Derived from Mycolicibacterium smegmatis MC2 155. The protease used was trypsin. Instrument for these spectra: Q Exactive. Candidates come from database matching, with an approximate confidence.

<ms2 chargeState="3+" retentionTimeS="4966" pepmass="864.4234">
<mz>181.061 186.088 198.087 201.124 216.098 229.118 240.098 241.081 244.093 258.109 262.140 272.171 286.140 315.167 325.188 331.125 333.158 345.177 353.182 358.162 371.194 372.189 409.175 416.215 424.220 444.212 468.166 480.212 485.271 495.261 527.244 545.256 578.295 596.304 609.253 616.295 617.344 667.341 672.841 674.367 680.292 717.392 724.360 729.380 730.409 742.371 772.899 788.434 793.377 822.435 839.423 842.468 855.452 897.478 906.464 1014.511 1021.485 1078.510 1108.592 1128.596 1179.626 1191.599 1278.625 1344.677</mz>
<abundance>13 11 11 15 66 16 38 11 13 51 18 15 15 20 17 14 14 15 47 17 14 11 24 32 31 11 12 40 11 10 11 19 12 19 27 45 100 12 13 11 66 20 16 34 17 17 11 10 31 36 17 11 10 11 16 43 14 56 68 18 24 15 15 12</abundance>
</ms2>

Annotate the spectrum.
262.140 (y2+ +DK); 409.175 (y3+ +M[Oxidation]); 480.212 (y4+ +A); 609.253 (y5+ +E); 680.292 (y6+ +A); 793.377 (y7+ +I); 906.464 (y8+ +L); 1021.485 (y9+ +D); 1078.510 (y10+ +G); 1191.599 (y11+ +I); 596.304 (y11++); 1278.625 (y12+ +S); 258.109 (b2+ +EQ); 371.194 (b3+ +I); 742.371 (b8+); 855.452 (b9+ +I); 345.177 (y3-CH4SO+); 416.215 (y4-CH4SO+); 545.256 (y5-CH4SO+); 616.295 (y6-CH4SO+); 729.380 (y7-CH4SO+); 842.468 (y8-CH4SO+); 1014.511 (y10-CH4SO+); 240.098 (b2-H2O+); 241.081 (b2-NH3+); 353.182 (b3-H2O+); 424.220 (b4-H2O+); 495.261 (b5-H2O+); 667.341 (b7-H2O+); 724.360 (b8-H2O+); 198.087 (internal QS-H2O); 201.124 (internal IS); 216.098 (internal QS); 229.118 (internal DL); 244.093 (internal DQ); 286.140 (internal IGD); 315.167 (internal AATA); 331.125 (internal DQS); 444.212 (internal DQSI)

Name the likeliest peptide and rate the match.
EQIAATAGISAGDQSIGDLIAEAM[Oxidation]DK - 99%

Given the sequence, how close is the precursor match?
The computed m/z is 864.4217; the error is therefore +2.0 ppm.

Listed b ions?
b2, b3, b8 and b9.

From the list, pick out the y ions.
y2, y3, y4, y5, y6, y7, y8, y9, y10, y11 and y12.